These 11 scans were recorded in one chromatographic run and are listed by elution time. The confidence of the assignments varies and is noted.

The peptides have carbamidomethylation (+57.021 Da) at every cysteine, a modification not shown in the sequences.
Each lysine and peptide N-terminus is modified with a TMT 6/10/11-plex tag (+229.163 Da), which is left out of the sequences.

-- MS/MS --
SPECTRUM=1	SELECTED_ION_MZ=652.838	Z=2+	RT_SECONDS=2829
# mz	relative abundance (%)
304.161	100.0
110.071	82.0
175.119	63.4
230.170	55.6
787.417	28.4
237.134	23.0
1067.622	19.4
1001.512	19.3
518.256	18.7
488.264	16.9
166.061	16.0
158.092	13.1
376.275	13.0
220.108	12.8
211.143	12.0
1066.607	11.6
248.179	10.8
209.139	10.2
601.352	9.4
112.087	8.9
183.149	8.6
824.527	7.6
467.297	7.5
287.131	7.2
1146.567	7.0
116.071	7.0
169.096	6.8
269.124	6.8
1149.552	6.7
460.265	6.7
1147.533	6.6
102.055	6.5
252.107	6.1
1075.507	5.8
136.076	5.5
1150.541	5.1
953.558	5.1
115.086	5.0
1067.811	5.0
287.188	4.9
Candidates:
* GNSIADVDER 99%
Mods: only the fixed ones
Backbone bonds with an ion: 6 of 9
Observed mass: 1303.661 Da
Residues whose order the peaks leave open: N2-S3, A5-D6, V7-D8
Peak identities: 102.055 E immonium | 112.087 R-NH3 immonium | 158.092 y1-NH3 | 175.119 y1 | 230.170 whole tag | 287.131 y2-NH3 | 287.188 b1 | 304.161 y2 | 460.265 a3 | 488.264 b3 | 518.256 y4 | 601.352 b4 | 787.417 b6 | 1001.512 b8

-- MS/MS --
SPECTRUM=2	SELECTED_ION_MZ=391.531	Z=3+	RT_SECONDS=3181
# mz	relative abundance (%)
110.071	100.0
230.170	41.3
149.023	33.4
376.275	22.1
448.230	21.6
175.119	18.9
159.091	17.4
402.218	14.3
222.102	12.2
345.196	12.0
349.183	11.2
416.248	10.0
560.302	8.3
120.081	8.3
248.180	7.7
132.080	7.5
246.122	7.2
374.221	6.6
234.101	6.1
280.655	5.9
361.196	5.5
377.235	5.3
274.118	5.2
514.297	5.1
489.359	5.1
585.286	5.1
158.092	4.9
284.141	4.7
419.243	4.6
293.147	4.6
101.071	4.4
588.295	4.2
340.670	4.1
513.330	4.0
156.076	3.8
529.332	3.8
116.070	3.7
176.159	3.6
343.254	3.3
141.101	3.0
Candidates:
* DGWHSWR 99%
Mods: only the fixed ones
Backbone bonds with an ion: 6 of 6
Observed mass: 1171.571 Da
Residues whose order the peaks leave open: none
Peak identities: 110.071 H immonium | 158.092 y1-NH3 | 159.091 W immonium | 175.119 y1 | 230.170 whole tag | 246.122 SW-CO internal | 274.118 SW internal | 284.141 y4-H2O++ | 293.147 y4++ | 345.196 b1 | 361.196 y2 | 374.221 a2 | 402.218 b2 | 448.230 y3 | 560.302 a3 | 585.286 y4 | 588.295 b3

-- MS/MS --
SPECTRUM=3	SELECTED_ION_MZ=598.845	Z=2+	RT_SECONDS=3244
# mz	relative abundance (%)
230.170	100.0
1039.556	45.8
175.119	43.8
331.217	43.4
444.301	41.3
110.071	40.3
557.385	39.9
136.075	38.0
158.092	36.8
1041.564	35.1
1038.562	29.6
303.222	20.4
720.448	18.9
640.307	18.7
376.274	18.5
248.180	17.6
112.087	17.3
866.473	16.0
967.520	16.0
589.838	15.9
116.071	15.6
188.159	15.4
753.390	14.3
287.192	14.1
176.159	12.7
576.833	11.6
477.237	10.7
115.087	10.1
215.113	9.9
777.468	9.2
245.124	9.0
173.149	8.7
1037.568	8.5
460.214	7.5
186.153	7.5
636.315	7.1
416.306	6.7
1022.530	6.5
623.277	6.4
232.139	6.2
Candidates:
* TIIYGSTGR 90%
Mods: only the fixed ones
Backbone bonds with an ion: 7 of 8
Observed mass: 1195.675 Da
Residues whose order the peaks leave open: S6-T7
Peak identities: 112.087 R-NH3 immonium | 136.075 Y immonium | 158.092 y1-NH3 | 175.119 y1 | 215.113 y2-NH3 | 230.170 whole tag | 232.139 y2 | 303.222 a1 | 331.217 b1 | 416.306 a2 | 444.301 b2 | 460.214 y5-NH3 | 477.237 y5 | 557.385 b3 | 589.838 p-H2O++ | 623.277 y6-NH3 | 640.307 y6 | 720.448 b4 | 753.390 y7 | 777.468 b5 | 866.473 y8

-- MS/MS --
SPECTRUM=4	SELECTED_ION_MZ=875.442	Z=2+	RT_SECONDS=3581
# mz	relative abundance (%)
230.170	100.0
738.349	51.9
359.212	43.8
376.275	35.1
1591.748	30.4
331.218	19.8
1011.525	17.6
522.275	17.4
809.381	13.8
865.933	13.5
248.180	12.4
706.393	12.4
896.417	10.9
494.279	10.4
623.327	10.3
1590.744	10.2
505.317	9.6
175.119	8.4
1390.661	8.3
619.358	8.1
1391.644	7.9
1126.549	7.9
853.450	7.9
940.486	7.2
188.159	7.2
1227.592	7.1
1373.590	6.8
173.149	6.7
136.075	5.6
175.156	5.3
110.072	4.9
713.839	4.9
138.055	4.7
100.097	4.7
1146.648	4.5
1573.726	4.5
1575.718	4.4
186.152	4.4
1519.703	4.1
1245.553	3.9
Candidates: unidentified
Observed mass: 1748.869 Da

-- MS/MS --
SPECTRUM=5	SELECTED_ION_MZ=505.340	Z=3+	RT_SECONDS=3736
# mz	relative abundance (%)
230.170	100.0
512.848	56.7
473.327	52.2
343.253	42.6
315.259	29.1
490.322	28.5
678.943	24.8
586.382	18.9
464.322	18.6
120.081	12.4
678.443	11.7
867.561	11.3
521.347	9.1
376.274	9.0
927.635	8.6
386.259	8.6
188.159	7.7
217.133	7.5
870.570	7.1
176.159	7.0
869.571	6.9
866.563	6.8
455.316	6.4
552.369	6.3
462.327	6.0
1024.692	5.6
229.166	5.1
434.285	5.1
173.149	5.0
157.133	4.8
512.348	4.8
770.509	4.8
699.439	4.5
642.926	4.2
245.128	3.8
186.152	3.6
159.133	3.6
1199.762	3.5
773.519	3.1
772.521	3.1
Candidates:
* ILNKNPK 65%
Observed mass: 1512.998 Da
Peak identities: 230.170 whole tag | 315.259 a1 | 343.253 b1 | 376.274 y1 | 455.316 b4-H2O++ | 464.322 b4++ | 473.327 y2 | 521.347 b5++ | 552.369 b3-H2O | 586.382 y6++ | 927.635 b4

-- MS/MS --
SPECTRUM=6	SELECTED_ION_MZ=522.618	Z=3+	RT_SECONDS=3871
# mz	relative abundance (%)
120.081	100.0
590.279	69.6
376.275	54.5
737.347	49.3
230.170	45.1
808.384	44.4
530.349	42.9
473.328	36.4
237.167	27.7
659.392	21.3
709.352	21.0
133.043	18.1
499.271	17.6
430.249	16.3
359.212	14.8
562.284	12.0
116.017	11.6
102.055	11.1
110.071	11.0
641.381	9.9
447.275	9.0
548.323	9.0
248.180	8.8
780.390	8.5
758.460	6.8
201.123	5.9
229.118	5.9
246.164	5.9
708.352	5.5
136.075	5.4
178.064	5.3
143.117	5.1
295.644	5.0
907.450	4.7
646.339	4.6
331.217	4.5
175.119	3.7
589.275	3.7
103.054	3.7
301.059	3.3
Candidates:
* EACFAVEGPK 99%
Mods: only the fixed ones
Backbone bonds with an ion: 9 of 9
Observed mass: 1564.832 Da
Residues whose order the peaks leave open: none
Peak identities: 102.055 E immonium | 120.081 F immonium | 133.043 C(cam) immonium | 201.123 VE-CO internal | 229.118 VE internal | 230.170 whole tag | 237.167 y2++ | 331.217 a1 | 359.212 b1 | 376.275 y1 | 430.249 b2 | 473.328 y2 | 530.349 y3 | 562.284 a3 | 590.279 b3 | 641.381 y4-H2O | 659.392 y4 | 709.352 a4 | 737.347 b4 | 758.460 y5 | 780.390 a5 | 808.384 b5 | 907.450 b6

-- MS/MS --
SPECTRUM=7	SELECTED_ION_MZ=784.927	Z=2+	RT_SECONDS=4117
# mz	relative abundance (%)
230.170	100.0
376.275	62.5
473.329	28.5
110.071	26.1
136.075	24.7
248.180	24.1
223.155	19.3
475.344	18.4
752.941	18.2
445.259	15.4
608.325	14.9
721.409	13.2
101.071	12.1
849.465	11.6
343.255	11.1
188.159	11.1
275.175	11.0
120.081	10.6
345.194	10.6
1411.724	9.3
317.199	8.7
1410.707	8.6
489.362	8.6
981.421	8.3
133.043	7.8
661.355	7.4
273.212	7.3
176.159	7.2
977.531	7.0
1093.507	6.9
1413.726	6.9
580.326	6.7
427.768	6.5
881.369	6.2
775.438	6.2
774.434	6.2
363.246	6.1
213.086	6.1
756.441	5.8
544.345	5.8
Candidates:
* CTTMEEVLK 60%
Observed mass: 1567.839 Da
Peak identities: 133.043 C(cam) immonium | 230.170 whole tag | 376.275 y1 | 489.362 y2 | 981.421 b6

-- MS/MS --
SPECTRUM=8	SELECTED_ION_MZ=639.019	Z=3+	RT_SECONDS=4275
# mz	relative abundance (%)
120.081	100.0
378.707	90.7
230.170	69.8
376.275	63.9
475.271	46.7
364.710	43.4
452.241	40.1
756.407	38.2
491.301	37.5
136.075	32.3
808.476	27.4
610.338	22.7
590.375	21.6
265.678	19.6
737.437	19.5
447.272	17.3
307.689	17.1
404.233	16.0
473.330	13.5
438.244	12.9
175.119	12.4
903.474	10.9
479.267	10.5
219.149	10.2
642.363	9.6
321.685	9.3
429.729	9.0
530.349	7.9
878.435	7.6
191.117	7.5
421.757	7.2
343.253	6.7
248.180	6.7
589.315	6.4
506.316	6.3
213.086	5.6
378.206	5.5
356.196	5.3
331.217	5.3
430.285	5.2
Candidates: unassigned
Observed mass: 1914.035 Da

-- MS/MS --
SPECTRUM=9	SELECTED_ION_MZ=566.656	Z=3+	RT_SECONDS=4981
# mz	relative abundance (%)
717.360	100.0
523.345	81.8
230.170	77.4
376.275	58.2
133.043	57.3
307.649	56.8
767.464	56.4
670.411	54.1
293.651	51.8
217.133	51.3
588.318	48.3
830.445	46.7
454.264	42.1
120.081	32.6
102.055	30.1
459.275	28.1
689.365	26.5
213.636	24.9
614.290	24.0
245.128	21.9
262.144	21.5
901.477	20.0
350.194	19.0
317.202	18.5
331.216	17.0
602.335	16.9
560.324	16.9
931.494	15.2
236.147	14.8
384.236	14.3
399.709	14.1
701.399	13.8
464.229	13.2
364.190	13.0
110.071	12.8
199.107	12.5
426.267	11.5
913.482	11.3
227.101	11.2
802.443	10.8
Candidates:
* TQEELTPFFK 99%
Mods: only the fixed ones
Backbone bonds with an ion: 9 of 9
Observed mass: 1696.946 Da
Residues whose order the peaks leave open: none
Peak identities: 102.055 E immonium | 120.081 F immonium | 199.107 TP internal | 217.133 PF-CO internal | 230.170 whole tag | 245.128 PF internal | 331.216 b1 | 376.275 y1 | 384.236 y4++ | 459.275 b2 | 523.345 y2 | 560.324 a3 | 588.318 b3 | 670.411 y3 | 689.365 a4 | 717.360 b4 | 767.464 y4 | 830.445 b5 | 913.482 b6-H2O | 931.494 b6

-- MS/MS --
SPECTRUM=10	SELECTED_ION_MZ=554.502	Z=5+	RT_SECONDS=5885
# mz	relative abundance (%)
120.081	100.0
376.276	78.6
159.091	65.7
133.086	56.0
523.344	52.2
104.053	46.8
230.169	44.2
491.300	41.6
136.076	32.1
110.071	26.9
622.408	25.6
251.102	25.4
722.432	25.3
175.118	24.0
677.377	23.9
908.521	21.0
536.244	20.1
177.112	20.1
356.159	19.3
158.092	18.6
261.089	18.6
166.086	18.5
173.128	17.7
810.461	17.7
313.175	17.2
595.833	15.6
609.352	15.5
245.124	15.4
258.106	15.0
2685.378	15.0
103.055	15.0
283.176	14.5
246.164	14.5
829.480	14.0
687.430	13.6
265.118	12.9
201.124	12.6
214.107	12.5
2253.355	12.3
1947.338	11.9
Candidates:
* IEHLWPQGPSTVDAAFLWDK 90%
Mods: only the fixed ones
Backbone bonds with an ion: 7 of 19
Observed mass: 2767.474 Da
Residues whose order the peaks leave open: I1-H3, P6-G8, P9-L17
Peak identities: 110.071 H immonium | 120.081 F immonium | 159.091 W immonium | 230.169 whole tag | 258.106 DAA internal | 376.276 y1 | 491.300 y2 | 595.833 b8++ | 609.352 b3 | 677.377 y3 | 722.432 b4 | 908.521 b5

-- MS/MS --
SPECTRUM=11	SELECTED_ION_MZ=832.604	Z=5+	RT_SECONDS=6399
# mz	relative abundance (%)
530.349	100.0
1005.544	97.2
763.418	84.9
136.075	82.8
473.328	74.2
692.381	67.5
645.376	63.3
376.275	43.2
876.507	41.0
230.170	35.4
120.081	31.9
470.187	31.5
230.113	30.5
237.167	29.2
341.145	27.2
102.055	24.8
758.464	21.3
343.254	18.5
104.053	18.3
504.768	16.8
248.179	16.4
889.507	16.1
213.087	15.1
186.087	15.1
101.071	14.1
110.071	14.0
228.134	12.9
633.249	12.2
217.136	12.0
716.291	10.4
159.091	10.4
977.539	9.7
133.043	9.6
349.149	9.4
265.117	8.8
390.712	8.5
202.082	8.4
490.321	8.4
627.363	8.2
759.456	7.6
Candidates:
* IFSDALEPDQEYTYGQVVQFECNSGYMLDGPK 90%
Mods: only the fixed ones
Backbone bonds with an ion: 12 of 31
Observed mass: 4157.984 Da
Residues whose order the peaks leave open: S3-D4, P8-Y26
Peak identities: 101.071 Q immonium | 102.055 E immonium | 104.053 M immonium | 120.081 F immonium | 133.043 C(cam) immonium | 136.075 Y immonium | 186.087 GQ internal | 202.082 NS internal | 213.087 PD internal | 228.134 QV internal | 230.170 whole tag | 237.167 y2++ | 265.117 YT internal | 341.145 PDQ internal | 343.254 b1 | 349.149 YGQ internal | 376.275 y1 | 470.187 EPDQ internal | 473.328 y2 | 490.321 b2 | 530.349 y3 | 627.363 y4-H2O | 633.249 PDQEY internal | 645.376 y4 | 692.381 b4 | 758.464 y5 | 763.418 b5 | 876.507 b6 | 889.507 y6 | 1005.544 b7

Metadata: The sample is from Bos taurus. Sample details: strain: Holstein; material: blood plasma. Proteolysis was carried out with trypsin. The mass spectrometer was Q Exactive Plus.